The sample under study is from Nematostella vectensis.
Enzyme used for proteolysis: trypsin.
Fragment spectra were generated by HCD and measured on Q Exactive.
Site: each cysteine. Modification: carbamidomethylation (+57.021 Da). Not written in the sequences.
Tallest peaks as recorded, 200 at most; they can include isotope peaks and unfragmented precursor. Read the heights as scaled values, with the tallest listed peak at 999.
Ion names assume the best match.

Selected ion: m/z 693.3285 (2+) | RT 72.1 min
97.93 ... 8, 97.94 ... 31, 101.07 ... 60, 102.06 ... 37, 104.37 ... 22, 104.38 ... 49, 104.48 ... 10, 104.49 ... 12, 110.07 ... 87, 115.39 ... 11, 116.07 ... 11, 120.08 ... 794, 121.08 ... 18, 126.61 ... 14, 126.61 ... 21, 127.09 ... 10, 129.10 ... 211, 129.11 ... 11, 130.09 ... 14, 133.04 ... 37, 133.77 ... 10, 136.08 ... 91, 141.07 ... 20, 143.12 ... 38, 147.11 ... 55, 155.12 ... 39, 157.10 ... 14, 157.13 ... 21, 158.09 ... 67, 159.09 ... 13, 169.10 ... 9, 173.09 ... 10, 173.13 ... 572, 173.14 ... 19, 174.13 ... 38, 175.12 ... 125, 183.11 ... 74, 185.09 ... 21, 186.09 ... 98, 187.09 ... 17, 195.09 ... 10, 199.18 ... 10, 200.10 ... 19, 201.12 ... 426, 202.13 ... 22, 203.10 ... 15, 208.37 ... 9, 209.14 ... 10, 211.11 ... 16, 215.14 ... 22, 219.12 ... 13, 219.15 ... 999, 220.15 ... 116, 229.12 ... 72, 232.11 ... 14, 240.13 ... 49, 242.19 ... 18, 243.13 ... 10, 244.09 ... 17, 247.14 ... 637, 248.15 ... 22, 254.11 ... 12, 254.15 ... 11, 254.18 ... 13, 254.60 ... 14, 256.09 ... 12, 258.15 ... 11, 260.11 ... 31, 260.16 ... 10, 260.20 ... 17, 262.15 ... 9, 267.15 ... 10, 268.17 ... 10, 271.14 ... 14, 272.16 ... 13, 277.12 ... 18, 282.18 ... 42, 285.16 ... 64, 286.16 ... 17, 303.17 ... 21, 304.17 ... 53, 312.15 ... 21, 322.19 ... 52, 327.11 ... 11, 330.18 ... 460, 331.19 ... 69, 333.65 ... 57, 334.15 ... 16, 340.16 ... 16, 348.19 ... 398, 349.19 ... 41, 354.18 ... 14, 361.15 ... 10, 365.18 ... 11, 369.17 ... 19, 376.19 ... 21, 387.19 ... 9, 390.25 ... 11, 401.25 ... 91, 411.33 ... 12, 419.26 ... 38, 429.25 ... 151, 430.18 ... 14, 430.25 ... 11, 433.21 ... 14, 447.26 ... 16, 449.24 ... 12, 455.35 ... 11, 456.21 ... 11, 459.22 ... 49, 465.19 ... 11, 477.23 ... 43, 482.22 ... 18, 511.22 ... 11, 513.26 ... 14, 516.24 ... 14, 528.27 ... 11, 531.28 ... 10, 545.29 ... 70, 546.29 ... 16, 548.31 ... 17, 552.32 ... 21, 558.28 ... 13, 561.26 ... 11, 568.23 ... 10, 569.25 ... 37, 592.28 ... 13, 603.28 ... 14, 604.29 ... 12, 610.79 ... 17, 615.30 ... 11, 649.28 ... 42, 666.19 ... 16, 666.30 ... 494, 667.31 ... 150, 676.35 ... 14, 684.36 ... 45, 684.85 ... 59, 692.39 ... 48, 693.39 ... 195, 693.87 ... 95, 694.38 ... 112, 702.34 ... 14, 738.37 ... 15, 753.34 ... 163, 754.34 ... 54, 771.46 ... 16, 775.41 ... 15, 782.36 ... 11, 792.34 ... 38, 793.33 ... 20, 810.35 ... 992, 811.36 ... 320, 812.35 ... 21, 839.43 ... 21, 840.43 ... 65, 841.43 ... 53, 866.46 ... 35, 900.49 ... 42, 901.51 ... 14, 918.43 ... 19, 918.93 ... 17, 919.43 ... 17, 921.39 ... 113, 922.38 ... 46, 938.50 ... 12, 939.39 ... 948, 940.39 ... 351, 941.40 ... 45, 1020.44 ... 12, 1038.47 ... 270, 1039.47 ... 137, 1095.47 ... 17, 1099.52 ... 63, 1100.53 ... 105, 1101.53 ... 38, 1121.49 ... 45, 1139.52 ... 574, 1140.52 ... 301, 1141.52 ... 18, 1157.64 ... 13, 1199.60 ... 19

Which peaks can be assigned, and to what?
175.12 y1 | 322.19 y2 | 482.22 y3 | 569.25 y4 | 666.30 y5 | 753.34 y6 | 810.35 y7 | 939.39 y8 | 1038.47 y9 | 1139.52 y10 | 247.14 b2 | 348.19 b3 | 447.26 b4 | 158.09 y1-NH3 | 465.19 y3-NH3 | 649.28 y5-NH3 | 792.34 y7-H2O | 921.39 y8-H2O | 511.22 y9-NH3++ | 610.79 y11-H2O++ | 330.18 b3-H2O | 429.25 b4-H2O | 702.34 b7-H2O | 219.15 a2 | 419.26 a4 | 157.10 internal SP-CO | 173.13 internal VT-CO | 183.11 internal VT-H2O | 185.09 internal SP | 201.12 internal VT | 211.11 internal VE-H2O | 229.12 internal VE | 387.19 internal TVEG | 102.06 immonium E | 120.08 immonium F | 129.11 immonium R | 133.04 immonium C(cam) | 121.08 immonium F 13C | 174.13 internal VT-CO 13C | 202.13 internal VT 13C | 220.15 a2 13C | 248.15 b2 13C | 331.19 b3-H2O 13C | 349.19 b3 13C | 430.25 b4-H2O 13C | 667.31 y5 13C | 754.34 y6 13C | 811.36 y7 13C | 922.38 y8-H2O 13C | 940.39 y8 13C | 941.40 y8 13C2 | 1039.47 y9 13C | 1140.52 y10 13C | 1141.52 y10 13C2

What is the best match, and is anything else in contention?
FVTVEGSPSCFR
Estimated confidence: 0.99

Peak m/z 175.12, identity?
The m/z 175.12 peak is y1, meaning the last residue (R), charge 1+.

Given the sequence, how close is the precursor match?
We calculate m/z 693.3295, so the error is -1.5 ppm.